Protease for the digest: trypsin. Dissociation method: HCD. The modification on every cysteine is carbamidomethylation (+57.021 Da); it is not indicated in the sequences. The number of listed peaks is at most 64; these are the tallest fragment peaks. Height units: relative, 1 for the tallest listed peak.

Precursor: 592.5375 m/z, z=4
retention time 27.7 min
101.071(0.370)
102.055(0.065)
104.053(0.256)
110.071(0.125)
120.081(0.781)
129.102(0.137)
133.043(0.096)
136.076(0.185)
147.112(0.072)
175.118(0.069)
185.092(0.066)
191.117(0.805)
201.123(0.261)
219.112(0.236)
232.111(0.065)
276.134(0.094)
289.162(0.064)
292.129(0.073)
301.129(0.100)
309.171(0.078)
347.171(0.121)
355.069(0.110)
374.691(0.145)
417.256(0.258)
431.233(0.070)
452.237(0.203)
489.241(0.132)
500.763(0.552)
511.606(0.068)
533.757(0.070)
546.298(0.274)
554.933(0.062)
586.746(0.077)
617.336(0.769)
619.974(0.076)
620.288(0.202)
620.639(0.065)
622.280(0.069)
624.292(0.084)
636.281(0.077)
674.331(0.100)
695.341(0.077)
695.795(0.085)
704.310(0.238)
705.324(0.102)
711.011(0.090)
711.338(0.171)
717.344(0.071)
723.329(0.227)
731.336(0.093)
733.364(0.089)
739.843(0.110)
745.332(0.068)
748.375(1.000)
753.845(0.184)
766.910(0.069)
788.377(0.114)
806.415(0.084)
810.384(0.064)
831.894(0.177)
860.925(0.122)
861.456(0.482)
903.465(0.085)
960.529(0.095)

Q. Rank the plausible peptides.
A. AFQYHSKEQQCVIMAENRK - 99%

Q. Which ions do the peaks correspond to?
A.
147.112	y_1 +K
417.256	y_3 +NR
546.298	y_4 +E
617.336	y_5 +A
309.171	y_5^2
748.375	y_6 +M
374.691	y_6^2
861.456	y_7 +I
431.233	y_7^2
960.529	y_8 +V
860.925	y_14^2
619.974	y_15^3 +H
674.331	y_16^3 +Y
219.112	b_2 +AF
347.171	b_3 +Q
624.292	b_10^2
704.310	b_11^2 +C
753.845	b_12^2 +V
810.384	b_13^2 +I
129.102	y_1-18
695.795	b_11-17^2
745.332	b_12-17^2
191.117	a_2
276.134	int(FQ)
292.129	int(QY)
301.129	int(YH)
101.071	Q immonium
102.055	E immonium
104.053	M immonium
110.071	H immonium
120.081	F immonium
133.043	C(cam) immonium
136.076	Y immonium

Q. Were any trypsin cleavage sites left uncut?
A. 2 missed, following K7 and R18.

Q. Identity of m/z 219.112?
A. Identity of m/z 219.112: b_2 - the first 2 residues (AF), charge 1+.

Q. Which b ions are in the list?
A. b2, b3, b10, b11, b12 and b13.

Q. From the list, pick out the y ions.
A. y1, y3, y4, y5, y6, y7, y8, y14, y15 and y16.